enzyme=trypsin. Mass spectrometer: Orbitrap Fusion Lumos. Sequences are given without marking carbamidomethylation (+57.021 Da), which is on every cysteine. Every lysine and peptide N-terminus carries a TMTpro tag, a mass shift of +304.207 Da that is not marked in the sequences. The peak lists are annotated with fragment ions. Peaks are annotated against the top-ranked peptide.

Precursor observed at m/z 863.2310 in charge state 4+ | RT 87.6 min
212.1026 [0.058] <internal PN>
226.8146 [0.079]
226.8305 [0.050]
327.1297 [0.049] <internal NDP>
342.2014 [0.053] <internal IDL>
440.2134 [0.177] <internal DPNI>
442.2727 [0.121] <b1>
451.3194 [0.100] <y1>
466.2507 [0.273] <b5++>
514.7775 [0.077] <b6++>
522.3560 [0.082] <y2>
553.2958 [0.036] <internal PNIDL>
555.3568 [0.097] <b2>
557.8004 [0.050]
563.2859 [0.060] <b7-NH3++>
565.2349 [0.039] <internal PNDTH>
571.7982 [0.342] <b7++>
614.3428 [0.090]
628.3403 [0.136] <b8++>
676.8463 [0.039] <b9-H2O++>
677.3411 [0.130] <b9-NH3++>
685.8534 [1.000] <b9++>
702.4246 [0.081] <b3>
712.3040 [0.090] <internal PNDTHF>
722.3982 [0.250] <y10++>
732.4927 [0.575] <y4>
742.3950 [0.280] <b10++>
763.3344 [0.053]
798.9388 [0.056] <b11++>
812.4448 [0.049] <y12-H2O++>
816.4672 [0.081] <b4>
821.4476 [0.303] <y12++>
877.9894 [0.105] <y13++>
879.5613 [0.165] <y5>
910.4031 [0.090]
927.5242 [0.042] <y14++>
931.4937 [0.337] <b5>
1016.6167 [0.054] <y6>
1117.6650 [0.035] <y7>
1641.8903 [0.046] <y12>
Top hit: HLFNDPNIDLIVIPTPNDTHFPLAK
Conf.: 0.99
Runners-up: nothing close
PTMs: only the fixed ones
Formula: C148[13C]14H251N35[15N]4O43
Intensity explained: 93%
Residues the ladder does not order: P14-T15, P16-D18, P22-L23